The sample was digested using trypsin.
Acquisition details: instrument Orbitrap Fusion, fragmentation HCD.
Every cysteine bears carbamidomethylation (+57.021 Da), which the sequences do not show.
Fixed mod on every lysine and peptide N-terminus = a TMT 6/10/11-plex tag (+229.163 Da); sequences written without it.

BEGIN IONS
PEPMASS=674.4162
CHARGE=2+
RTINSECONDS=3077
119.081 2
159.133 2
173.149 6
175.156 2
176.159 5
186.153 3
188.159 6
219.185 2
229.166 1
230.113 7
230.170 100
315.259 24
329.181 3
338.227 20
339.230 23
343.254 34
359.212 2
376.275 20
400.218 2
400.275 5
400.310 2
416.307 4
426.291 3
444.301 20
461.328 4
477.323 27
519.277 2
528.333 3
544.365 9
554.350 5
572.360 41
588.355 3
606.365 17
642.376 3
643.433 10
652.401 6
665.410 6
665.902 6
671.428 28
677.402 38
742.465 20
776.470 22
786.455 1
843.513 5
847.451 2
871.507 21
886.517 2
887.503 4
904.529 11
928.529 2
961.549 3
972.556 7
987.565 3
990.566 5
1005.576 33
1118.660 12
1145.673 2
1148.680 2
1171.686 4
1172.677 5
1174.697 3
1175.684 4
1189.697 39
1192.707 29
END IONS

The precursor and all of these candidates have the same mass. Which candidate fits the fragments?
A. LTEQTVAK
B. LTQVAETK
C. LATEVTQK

Answer: B (LTQVAETK). Per candidate, the matched b and y ions number 6 for A, 14 for B and 4 for C.

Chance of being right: 99%
Interpreted peaks: 230.17 [intact tag], 572.36 [b3], 677.40 [y4], 343.25 [b1], 1005.58 [y7], 671.43 [b4], 477.32 [y2], 315.26 [a1], 776.47 [y5], 871.51 [b6], 444.30 [b2], 376.28 [y1], 742.47 [b5], 606.37 [y3], 904.53 [y6], 643.43 [a4], 544.37 [a3], 230.11 [int. TQ], 972.56 [b7], 665.41 [precursor-H2O 2+], 665.90 [precursor-NH3 2+], 554.35 [b3-H2O], 843.51 [a6], 887.50 [y6-NH3], 416.31 [a2], 588.36 [y3-H2O], 987.57 [y7-H2O], 329.18 [int. TQV], 426.29 [b2-H2O], 886.52 [y6-H2O], 400.22 [int. TQVA]